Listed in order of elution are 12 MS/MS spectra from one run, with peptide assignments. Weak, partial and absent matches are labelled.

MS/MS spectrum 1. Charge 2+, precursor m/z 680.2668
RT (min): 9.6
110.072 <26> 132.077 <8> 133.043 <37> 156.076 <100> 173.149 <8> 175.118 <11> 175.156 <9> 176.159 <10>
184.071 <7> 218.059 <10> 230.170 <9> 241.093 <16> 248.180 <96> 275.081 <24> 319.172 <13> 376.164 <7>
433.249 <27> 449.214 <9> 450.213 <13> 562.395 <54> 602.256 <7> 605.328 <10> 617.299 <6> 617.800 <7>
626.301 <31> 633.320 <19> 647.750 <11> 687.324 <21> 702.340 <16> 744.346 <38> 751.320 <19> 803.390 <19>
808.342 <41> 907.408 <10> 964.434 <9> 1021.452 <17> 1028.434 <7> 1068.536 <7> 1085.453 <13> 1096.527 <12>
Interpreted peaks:
175.118  y1
319.172  y3
450.213  y4
751.320  y7
376.164  y7++
808.342  y8
1028.434  y10
1085.453  y11
275.081  b3
687.324  y7-CH4SO
744.346  y8-CH4SO
907.408  y9-CH4SO
964.434  y10-CH4SO
1021.452  y11-CH4SO
133.043  C(cam) immonium
Peptide call: GGC[Carbamidomethyl]GGYGPGM[Oxidation]MGSR (75%) / GGC[Carbamidomethyl]GGYGP[Oxidation]GMMGSR (20%)
Too few site-determining ions to place the modification firmly.

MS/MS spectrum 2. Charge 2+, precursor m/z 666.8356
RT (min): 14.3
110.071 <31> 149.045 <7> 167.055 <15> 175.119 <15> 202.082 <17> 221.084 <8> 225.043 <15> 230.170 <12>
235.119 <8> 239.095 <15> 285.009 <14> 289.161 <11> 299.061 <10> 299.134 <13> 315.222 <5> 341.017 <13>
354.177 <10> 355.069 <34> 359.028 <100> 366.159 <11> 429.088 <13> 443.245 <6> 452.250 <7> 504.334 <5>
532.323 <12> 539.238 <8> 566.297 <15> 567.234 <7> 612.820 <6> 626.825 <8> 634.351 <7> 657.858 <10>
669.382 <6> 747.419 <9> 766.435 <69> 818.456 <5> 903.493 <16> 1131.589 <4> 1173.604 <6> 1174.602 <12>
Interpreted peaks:
175.119  y1
532.323  y4
669.382  y5
766.435  y6
903.493  y7
452.250  y7++
1131.589  y9
566.297  y9++
202.082  b2
299.134  b3
567.234  b5
539.238  a5
366.159  internal PMH
110.071  H immonium
Peptide call: SNPMHPHPLFR (99%)
Mods: none | Chemical formula: C60H89N19O14S | Monoisotopic mass: 1331.6557 Da | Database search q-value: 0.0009 | Protein's organism: Oceanidesulfovibrio marinus

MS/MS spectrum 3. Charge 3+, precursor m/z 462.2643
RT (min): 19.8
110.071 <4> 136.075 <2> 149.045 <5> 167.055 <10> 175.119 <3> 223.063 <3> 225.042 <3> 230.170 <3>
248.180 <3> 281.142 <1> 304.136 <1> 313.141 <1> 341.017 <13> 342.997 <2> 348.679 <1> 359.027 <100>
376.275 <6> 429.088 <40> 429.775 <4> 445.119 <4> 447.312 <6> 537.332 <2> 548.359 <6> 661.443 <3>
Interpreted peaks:
376.275  y1
447.312  y2
548.359  y3
661.443  y4
313.141  b6++
304.136  b6-H2O++
110.071  H immonium
230.170  whole tag
Peptide call: M[Oxidation]PGVHSVLTAK[TMT6plex] (70%) / MP[Oxidation]GVHSVLTAK[TMT6plex] (10%)
Too few site-determining ions to place the modification firmly.

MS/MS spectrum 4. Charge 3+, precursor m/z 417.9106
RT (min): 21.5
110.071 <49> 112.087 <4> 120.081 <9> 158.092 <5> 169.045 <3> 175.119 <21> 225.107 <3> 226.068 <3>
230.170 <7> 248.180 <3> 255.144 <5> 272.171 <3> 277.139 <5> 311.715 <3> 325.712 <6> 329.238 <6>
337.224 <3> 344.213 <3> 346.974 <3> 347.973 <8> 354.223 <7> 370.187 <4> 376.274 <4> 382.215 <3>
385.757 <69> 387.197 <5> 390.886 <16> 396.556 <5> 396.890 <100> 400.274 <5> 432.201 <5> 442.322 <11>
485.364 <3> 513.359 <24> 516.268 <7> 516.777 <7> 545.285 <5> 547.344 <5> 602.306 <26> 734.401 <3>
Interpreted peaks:
175.119  y1
272.171  y2
432.201  y3
545.285  y4
602.306  y5
370.187  y6++
329.238  b1
442.322  b2
513.359  b3
325.712  b4++
354.223  b5++
158.092  y1-NH3
255.144  y2-NH3
485.364  a3
110.071  H immonium
112.087  R-NH3 immonium
230.170  whole tag
Peptide call: [TMT6plex]-VLAHGIC[Carbamidomethyl]PR (99%)
Mods: a TMT 6/10/11-plex tag on the N-terminus and carbamidomethylation on C7 | Chemical formula: C52[13C]4H95N16[15N]O13S | Monoisotopic mass: 1250.7121 Da | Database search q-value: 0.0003 | Protein's organism: Oceanidesulfovibrio marinus

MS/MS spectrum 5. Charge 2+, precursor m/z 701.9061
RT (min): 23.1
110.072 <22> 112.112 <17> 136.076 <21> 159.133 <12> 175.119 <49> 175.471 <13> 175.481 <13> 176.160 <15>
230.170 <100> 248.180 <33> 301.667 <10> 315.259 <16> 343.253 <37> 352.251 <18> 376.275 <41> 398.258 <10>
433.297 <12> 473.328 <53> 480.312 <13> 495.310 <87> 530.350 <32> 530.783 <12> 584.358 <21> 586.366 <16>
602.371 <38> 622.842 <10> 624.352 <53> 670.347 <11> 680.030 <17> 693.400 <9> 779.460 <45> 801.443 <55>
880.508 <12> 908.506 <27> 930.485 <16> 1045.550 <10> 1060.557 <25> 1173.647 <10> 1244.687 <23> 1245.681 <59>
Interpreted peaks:
376.275  y1
473.328  y2
624.352  y3
1060.557  y7
530.783  y7++
343.253  b1
480.312  b2
779.460  b5
930.485  b6
315.259  a1
693.400  parent-NH3++
110.072  H immonium
230.170  whole tag
Peptide call: [TMT6plex]-LHAIDEPK[TMT6plex] and a sodium ion in place of a proton (+21.982 Da), position not fixed by the fragments (90%)
Protein's organism: Oceanidesulfovibrio marinus

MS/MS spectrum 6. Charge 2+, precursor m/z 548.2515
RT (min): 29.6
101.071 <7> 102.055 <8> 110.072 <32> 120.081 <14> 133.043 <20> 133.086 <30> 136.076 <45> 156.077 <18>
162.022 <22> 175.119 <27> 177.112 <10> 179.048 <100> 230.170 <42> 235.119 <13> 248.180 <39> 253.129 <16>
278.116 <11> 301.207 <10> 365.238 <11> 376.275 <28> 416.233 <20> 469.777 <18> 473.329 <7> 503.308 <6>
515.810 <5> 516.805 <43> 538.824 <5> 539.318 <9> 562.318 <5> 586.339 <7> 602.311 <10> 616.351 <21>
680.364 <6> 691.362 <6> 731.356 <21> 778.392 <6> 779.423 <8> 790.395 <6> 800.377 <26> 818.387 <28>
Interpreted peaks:
179.048  y1
278.116  y2
301.207  b1
416.233  b2
602.311  b3
731.356  b4
818.387  b5
800.377  b5-H2O
790.395  a5
102.055  E immonium
133.043  C(cam) immonium
230.170  whole tag
Peptide call: [TMT6plex]-ADWESVC[Carbamidomethyl] (99%)
Mods: a TMT 6/10/11-plex tag on the N-terminus and carbamidomethylation on C7 | Chemical formula: C44[13C]4H71N10[15N]O16S | Monoisotopic mass: 1094.4906 Da | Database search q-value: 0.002 | Protein's organism: Oceanidesulfovibrio marinus

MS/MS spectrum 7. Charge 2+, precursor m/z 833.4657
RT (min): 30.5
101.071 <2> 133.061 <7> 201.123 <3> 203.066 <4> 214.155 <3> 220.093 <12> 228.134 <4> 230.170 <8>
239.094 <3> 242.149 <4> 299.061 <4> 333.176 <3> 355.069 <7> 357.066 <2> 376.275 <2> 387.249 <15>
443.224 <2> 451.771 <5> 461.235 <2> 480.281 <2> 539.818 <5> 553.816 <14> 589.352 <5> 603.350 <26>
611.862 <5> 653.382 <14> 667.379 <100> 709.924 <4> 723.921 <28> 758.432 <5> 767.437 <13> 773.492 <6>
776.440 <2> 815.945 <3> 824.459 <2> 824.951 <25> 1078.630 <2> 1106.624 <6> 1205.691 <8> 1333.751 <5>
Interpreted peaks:
133.061  y1
220.093  y2
333.176  y3
461.235  y4
773.492  b3
480.281  b5++
1106.624  b6
553.816  b6++
1205.691  b7
603.350  b7++
1333.751  b8
667.379  b8++
723.921  b9++
767.437  b10++
203.066  y2-NH3
443.224  y4-H2O
758.432  b10-H2O++
1078.630  a6
824.459  parent-H2O++
824.951  parent-NH3++
201.123  internal IS
214.155  internal QI-CO
228.134  internal VQ
242.149  internal QI
101.071  Q immonium
230.170  whole tag
Peptide call: [TMT6plex]-AK[TMT6plex]DEGFVQISN (99%)
Mods: a TMT 6/10/11-plex tag on the N-terminus and a TMT 6/10/11-plex tag on K2 | Chemical formula: C68[13C]8H122N16[15N]2O23 | Monoisotopic mass: 1664.9139 Da | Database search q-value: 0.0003 | Protein's organism: Oceanidesulfovibrio marinus

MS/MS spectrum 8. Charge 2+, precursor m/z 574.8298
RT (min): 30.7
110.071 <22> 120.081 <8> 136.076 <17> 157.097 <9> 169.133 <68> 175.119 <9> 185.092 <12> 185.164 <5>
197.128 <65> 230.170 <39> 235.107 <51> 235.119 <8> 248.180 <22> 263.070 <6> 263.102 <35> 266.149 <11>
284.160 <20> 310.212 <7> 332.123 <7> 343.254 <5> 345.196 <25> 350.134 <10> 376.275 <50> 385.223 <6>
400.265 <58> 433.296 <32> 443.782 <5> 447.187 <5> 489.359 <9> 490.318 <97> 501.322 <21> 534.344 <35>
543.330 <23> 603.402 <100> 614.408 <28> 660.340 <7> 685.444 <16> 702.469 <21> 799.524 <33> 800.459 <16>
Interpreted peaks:
376.275  y1
490.318  y2
603.402  y3
702.469  y4
799.524  y5
400.265  y5++
443.782  y6++
263.102  b2
350.134  b3
447.187  b4
685.444  y4-NH3
332.123  b3-H2O
235.107  a2
157.097  internal SP-CO
169.133  internal PV-CO
185.092  internal SP
197.128  internal PV
266.149  internal SPV-H2O
284.160  internal SPV
310.212  internal PVI
120.081  F immonium
230.170  whole tag
Peptide call: DFSPVINK[TMT6plex] (99%)
Mods: a TMT 6/10/11-plex tag on K8 | Chemical formula: C50[13C]4H86N11[15N]O15 | Monoisotopic mass: 1147.6440 Da | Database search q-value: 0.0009

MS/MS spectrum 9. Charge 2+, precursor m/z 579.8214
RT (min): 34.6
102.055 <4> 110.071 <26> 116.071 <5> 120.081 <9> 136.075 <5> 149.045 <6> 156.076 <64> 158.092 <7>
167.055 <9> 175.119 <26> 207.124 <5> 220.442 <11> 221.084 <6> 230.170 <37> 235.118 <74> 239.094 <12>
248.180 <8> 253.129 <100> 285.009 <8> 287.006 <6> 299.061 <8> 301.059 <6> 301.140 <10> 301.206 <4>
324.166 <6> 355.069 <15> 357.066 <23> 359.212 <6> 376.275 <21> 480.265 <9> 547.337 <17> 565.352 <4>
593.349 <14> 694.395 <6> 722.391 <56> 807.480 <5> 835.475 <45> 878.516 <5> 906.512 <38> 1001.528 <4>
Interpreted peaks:
156.076  y1
253.129  y2
324.166  y3
480.265  b2
593.349  b3
722.391  b4
835.475  b5
906.512  b6
235.118  y2-H2O
565.352  a3
694.395  a4
807.480  a5
878.516  a6
102.055  E immonium
110.071  H immonium
136.075  Y immonium
230.170  whole tag
Peptide call: [TMT6plex]-SYLELAPH (99%)
Mods: a TMT 6/10/11-plex tag on the N-terminus | Chemical formula: C51[13C]4H84N11[15N]O15 | Monoisotopic mass: 1157.6284 Da | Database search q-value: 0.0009 | Protein's organism: Oceanidesulfovibrio marinus

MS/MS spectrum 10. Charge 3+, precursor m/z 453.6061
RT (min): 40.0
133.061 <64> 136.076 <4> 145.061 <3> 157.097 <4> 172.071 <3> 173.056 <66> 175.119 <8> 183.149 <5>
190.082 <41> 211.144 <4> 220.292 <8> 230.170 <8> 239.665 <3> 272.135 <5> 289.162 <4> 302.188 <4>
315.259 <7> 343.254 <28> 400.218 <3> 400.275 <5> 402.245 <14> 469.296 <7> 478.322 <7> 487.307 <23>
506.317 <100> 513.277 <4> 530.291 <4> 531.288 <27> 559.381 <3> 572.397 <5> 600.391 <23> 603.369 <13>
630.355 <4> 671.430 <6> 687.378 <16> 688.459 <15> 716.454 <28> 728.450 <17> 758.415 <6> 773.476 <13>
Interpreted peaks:
175.119  y1
289.162  y2
402.245  y3
531.288  y4
630.355  y5
687.378  y6
758.415  y7
400.275  b2
487.307  b3
600.391  b4
671.430  b5
728.450  b6
272.135  y2-NH3
513.277  y4-H2O
469.296  b3-H2O
572.397  a4
230.170  whole tag
Peptide call: [TMT6plex]-GLSLAGVELNR with an M+1 precursor (98%)
Mods: a TMT 6/10/11-plex tag on the N-terminus | Chemical formula: C56[13C]4H105N16[15N]O18 | Monoisotopic mass: 1356.7928 Da | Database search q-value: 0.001 | Protein's organism: Oceanidesulfovibrio marinus

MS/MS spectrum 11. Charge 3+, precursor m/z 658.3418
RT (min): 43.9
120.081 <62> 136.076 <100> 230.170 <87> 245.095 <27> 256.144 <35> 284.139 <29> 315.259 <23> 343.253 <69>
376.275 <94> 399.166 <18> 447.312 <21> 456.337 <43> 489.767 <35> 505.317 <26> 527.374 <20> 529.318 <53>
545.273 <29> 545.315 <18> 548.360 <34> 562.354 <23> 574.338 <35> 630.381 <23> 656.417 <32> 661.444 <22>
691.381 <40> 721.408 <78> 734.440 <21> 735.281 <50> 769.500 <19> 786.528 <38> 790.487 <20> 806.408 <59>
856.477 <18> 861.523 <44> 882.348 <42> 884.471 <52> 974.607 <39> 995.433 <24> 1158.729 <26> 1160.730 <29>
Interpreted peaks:
376.275  y1
505.317  y2
691.381  y4
806.408  y5
545.273  y7++
574.338  b4
721.408  b5
884.471  b6
856.477  a6
399.166  internal PWN[Deamidated]
120.081  F immonium
136.076  Y immonium
230.170  whole tag
Peptide call: [TMT6plex]-SGVTFYPWN[Deamidated]GEEK[TMT6plex] (99%)
Mods: a TMT 6/10/11-plex tag on the N-terminus, deamidation on N9 and a TMT 6/10/11-plex tag on K13 | Chemical formula: C86[13C]8H135N17[15N]2O27 | Monoisotopic mass: 1971.9984 Da | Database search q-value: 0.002

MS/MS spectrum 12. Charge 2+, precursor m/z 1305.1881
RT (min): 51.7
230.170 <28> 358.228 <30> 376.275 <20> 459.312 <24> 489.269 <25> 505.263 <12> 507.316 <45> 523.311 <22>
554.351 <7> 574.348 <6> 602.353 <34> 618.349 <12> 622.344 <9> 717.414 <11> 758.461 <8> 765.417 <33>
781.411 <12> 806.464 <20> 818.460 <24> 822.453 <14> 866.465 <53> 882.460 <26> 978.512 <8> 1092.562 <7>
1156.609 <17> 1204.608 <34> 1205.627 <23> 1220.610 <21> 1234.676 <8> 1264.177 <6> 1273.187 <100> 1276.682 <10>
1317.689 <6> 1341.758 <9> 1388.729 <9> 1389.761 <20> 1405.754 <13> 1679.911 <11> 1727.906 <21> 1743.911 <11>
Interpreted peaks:
376.275  y1
507.316  y2
622.344  y3
806.464  y5
978.512  y7
1204.608  y9
1317.689  y10
1388.729  y11
1727.906  y14
358.228  b1
505.263  b2
618.349  b3
781.411  b4
882.460  b5
1405.754  b10
717.414  y4-H2O
554.351  b3-CH4SO
818.460  b5-CH4SO
1341.758  b10-CH4SO
1273.187  parent-CH4SO++
230.170  whole tag
Peptide call: [TMT6plex]-QM[Oxidation]IYTPEIALPEGDALDMK[TMT6plex] (75%) / [TMT6plex]-QMIYTPEIALP[Oxidation]EGDALDMK[TMT6plex] (20%)
Too few site-determining ions to place the modification firmly.
Protein's organism: Oceanidesulfovibrio marinus

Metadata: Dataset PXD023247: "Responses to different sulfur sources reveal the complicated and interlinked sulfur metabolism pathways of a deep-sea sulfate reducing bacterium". Origin (species): Oceanidesulfovibrio marinus. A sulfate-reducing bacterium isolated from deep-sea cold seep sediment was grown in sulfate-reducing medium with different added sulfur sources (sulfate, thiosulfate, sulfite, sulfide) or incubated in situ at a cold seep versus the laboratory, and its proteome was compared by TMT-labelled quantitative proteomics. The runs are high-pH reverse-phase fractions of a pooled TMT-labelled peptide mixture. Recorded for this sample: run type: fraction series; strain: CS1; material: cells. Proteins were cut into peptides with trypsin. Note that the data were acquired on Q Exactive Plus with HCD fragmentation.